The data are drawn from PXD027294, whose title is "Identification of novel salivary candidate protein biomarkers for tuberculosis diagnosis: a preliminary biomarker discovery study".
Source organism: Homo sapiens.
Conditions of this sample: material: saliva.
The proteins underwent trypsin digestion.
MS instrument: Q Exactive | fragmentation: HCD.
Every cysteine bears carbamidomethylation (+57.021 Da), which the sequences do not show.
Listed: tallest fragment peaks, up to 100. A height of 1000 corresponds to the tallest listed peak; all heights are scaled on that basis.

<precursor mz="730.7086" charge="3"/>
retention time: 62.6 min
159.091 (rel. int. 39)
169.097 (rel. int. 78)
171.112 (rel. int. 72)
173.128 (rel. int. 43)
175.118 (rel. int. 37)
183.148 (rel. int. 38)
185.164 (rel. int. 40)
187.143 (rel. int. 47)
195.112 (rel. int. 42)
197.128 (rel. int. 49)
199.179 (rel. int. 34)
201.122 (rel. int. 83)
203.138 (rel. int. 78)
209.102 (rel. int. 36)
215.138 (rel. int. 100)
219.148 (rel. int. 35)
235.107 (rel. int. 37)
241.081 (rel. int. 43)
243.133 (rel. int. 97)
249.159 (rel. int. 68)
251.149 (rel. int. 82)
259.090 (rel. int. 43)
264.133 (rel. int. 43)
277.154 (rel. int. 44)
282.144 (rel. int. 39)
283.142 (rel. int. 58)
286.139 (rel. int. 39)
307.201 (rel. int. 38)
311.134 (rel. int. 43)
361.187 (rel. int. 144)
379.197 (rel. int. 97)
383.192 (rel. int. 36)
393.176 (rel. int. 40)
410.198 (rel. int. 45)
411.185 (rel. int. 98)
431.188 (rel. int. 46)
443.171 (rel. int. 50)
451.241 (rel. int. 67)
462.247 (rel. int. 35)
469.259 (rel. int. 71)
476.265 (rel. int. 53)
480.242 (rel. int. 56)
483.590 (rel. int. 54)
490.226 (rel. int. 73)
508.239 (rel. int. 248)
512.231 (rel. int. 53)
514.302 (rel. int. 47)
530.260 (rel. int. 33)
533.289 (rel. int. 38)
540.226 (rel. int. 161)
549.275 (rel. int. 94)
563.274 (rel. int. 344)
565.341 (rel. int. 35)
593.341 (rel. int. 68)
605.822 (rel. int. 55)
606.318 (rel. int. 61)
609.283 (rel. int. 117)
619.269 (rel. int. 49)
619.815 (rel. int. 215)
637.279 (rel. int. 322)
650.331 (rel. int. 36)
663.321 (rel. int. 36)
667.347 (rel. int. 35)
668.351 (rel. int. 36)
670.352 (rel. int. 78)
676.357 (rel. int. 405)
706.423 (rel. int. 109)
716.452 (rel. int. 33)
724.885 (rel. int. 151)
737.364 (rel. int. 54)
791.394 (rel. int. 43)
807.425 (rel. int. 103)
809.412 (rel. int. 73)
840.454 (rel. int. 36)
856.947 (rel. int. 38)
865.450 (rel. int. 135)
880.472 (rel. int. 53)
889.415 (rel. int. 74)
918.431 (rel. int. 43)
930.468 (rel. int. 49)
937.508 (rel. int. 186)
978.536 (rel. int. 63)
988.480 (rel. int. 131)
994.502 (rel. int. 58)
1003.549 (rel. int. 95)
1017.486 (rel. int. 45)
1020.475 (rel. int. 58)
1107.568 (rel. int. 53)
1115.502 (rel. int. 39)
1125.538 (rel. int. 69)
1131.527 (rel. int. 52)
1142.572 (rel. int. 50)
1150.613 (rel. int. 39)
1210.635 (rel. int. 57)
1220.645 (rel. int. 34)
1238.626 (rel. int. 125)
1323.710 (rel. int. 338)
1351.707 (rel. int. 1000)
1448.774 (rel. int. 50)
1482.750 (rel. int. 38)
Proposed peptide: SGNTFRPEVHLLPPPSEELA (very likely)
Elemental formula: C98H152N26O31
Backbone bonds with an ion: 9 of 19
Observed mass: 2189.104 Da
Assignments:
- 203.138: y2
- 264.133: internal PPS-H2O
- 282.144: internal PPS
- 379.197: internal PPPS
- 411.185: internal PPSE
- 508.239: internal PPPSE
- 540.226: internal PPSEE
- 563.274: b10++
- 619.815: b11++
- 637.279: internal PPPSEE
- 663.321: b6
- 667.347: b12-H2O++
- 676.357: b12++
- 724.885: b13++
- 856.947: b16-NH3++
- 865.450: b16++
- 889.415: b8
- 988.480: b9
- 994.502: b18++
- 1125.538: b10
- 1210.635: a11
- 1238.626: b11
- 1323.710: a12
- 1351.707: b12
- 1448.774: b13